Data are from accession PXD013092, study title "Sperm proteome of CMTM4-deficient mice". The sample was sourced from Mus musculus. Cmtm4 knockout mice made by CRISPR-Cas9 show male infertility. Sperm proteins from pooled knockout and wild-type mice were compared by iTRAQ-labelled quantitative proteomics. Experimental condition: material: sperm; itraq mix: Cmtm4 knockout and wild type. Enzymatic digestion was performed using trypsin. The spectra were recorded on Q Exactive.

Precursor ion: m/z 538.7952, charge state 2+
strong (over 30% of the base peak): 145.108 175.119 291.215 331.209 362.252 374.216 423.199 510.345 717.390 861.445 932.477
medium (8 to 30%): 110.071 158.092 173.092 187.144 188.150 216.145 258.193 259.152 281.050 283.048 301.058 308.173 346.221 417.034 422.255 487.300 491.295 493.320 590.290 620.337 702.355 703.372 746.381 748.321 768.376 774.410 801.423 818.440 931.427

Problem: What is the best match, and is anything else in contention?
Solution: [iTRAQ4plex]-ASALGSDGVR
Chance of being right: 99%
Alternatives: nothing close

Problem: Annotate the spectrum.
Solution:
175.119: y1
331.209: y3
590.290: y6
703.372: y7
774.410: y8
861.445: y9
216.145: b1
374.216: b3
487.300: b4
746.381: b7
158.092: y1-NH3
188.150: a1
346.221: a3
145.108: cleaved tag

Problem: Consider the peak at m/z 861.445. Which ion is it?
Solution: The peak at m/z 861.445 is assigned to y9, which represents the last 9 residues (SALGSDGVR), charge 1+.